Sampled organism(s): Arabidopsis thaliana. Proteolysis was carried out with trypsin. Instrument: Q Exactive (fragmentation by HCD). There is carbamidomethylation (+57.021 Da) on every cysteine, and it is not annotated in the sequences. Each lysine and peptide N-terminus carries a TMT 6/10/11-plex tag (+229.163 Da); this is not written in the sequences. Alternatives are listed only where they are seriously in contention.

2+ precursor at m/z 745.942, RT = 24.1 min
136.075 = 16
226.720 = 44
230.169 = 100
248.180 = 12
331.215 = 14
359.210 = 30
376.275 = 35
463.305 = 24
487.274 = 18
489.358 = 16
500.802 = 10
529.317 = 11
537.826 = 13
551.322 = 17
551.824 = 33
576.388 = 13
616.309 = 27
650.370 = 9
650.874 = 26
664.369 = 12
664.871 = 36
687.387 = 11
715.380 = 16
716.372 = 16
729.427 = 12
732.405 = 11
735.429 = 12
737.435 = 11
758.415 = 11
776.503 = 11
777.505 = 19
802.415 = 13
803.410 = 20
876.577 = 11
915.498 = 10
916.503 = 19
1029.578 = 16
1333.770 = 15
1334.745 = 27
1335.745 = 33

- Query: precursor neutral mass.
  M = (m/z − 1.00728) × 2 = 1489.869 Da.

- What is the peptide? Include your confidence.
  EQEVSLLSK (confidence 99%)

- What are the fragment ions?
  intact tag (230.169); a1 (331.215); b1 (359.210); y1 (376.275); y2 (463.305); b2 (487.274); y3 (576.388); b3 (616.309); a4 (687.387); b4 (715.380); precursor-NH3^2 (737.435); y5 (776.503); b5 (802.415); b6 (915.498)

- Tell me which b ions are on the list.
  b1, b2, b3, b4, b5 and b6.

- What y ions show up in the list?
  y1, y2, y3 and y5.

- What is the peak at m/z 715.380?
  For m/z 715.380, the assignment is b4: the first 4 residues (EQEV), charge 1+.